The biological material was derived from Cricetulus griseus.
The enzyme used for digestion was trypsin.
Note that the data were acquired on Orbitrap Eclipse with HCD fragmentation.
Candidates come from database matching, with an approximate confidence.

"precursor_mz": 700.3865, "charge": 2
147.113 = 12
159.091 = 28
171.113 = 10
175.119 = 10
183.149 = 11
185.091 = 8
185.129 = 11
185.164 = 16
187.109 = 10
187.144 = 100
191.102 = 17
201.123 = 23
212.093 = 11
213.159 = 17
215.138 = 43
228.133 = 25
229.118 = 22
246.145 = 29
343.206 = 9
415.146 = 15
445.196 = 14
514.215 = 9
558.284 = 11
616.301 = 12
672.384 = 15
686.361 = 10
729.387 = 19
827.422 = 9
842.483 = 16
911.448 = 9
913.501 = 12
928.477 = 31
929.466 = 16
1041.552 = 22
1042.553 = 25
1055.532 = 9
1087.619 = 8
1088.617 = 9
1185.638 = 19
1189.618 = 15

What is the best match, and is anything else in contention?
#1 LPFEALLSADAPR, 90%

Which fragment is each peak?
175.119: y1 +R
343.206: y3 +AP
616.301: y6 +SAD
729.387: y7 +L
842.483: y8 +L
913.501: y9 +A
1042.553: y10 +E
1189.618: y11 +F
558.284: b5
183.149: a2

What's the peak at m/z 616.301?
The ion observed at m/z 616.301 is y6. It represents the last 6 residues (SADAPR), charge 1+.

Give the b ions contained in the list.
b5.

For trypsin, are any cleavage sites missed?
No, none.